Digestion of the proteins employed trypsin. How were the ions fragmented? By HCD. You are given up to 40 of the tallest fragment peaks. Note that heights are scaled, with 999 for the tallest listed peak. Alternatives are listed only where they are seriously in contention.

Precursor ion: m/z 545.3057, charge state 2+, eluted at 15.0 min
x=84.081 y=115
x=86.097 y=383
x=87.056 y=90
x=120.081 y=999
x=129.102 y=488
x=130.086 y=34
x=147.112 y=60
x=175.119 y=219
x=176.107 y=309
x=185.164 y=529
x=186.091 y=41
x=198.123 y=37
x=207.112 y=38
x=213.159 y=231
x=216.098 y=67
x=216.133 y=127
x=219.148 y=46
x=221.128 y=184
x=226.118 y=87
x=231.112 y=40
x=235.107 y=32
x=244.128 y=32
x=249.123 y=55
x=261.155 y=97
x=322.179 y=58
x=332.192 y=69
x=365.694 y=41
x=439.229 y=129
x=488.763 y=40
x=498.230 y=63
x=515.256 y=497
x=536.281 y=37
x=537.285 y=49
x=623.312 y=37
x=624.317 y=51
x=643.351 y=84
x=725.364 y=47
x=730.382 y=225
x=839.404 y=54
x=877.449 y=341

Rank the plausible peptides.
LVFSKPQDR
Assignment confidence: confident, 99%

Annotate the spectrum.
175.119,y1
515.256,y4
643.351,y5
322.179,y5++
730.382,y6
365.694,y6++
877.449,y7
439.229,y7++
488.763,y8++
213.159,b2
498.230,y4-NH3
185.164,a2
198.123,internal-PQ-CO
207.112,internal-FS-CO
216.133,internal-SK
226.118,internal-PQ
235.107,internal-FS
84.081,Imm-K-NH3
86.097,Imm-L/I
120.081,Imm-F

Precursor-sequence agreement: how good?
That is an error of -0.9 ppm, since the calculated m/z is 545.3062.

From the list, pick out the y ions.
y1, y4, y5, y6, y7 and y8.